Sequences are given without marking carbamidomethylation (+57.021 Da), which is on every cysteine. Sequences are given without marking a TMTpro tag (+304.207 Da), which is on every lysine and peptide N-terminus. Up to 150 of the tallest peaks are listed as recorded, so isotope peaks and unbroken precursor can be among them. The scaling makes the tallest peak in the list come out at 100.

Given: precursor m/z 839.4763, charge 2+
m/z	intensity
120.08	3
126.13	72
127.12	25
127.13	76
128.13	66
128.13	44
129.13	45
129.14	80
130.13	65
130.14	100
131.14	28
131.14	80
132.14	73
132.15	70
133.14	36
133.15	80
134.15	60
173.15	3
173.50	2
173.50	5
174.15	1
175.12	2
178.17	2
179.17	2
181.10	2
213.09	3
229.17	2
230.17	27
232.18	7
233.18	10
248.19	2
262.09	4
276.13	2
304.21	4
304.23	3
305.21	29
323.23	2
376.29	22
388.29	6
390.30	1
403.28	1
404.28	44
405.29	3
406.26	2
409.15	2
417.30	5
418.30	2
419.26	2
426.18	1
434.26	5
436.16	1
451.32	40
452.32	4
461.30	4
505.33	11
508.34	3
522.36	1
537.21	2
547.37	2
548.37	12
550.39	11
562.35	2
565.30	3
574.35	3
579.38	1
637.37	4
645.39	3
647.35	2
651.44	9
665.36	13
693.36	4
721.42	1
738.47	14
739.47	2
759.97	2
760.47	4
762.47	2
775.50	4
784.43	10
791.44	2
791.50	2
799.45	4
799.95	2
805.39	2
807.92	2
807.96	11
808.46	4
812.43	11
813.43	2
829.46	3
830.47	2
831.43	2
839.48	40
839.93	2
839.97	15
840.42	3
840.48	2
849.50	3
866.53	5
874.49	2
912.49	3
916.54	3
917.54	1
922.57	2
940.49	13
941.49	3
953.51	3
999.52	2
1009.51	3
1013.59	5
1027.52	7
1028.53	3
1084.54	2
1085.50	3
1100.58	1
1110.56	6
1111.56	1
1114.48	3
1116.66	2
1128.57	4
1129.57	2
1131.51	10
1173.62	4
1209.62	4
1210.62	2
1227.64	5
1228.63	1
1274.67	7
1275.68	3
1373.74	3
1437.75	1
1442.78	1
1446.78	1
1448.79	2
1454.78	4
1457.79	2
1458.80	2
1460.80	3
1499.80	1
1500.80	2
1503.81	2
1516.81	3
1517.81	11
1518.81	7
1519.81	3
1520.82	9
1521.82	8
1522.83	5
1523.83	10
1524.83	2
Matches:
1. VTCFQSTVK, 0.99
Mods: only the fixed ones; Formula: C62[13C]14H126N14[15N]4O21S; Mass error: -2.2 ppm; Share of listed intensity explained: 82%; Bonds covered: 8 of 8; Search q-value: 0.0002; Observed mass: 1676.938 Da; Residues whose order the peaks leave open: none
Assigned peaks: reporter (130.14), reporter (129.14), reporter (131.14), reporter (133.15), reporter (127.13), reporter (132.14), reporter (126.13), reporter (132.15), reporter (128.13), reporter (130.13), reporter (134.15), reporter (129.13), b1 (404.28), reporter (128.13), y1 (451.32), parent²⁺ (839.48), reporter (133.14), tag ion (305.21), reporter (131.14), reporter (127.12), a1 (376.29), parent²⁺ M+1 (839.97), y4 (738.47), b5 (940.49), b3 (665.36), y2 (550.39), b2 (505.33), b4 (812.43), a4 (784.43), y3 (651.44), y8 (1274.67), b6 (1027.52), b7-H2O (1110.56), y5 (866.53), b8 (1227.64), y6 (1013.59), a3 (637.37), internal TC (262.09), b8-H2O (1209.62), y1 M+1 (452.32), b7 (1128.57), y7 (1173.62), a5 (912.49), b1 M+1 (405.29), imm F (120.08), b6 M+1 (1028.53), b6-H2O (1009.51), b5 M+1 (941.49), y8 M+1 (1275.68), y5-NH3 (849.50), internal TCFQ (537.21), y4 M+1 (739.47), b7 M+1 (1129.57), b3-H2O (647.35), b4 M+1 (813.43), internal TCF (409.15), parent²⁺ M+2 (840.48), internal FQ (276.13), parent-H2O²⁺ (830.47), a6 (999.52), b8-H2O M+1 (1210.62), b8 M+1 (1228.63), a7 (1100.58), internal CFQ (436.16), b7-H2O M+1 (1111.56)

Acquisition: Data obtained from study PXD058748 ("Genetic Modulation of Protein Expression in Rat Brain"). Source organism: Rattus norvegicus. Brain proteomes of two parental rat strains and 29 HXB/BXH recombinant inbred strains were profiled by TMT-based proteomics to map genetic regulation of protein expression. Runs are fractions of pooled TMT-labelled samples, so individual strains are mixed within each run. Sample conditions: material: whole brain. Proteins were proteolysed with trypsin. Mass spectrometer Orbitrap Fusion, fragmentation HCD.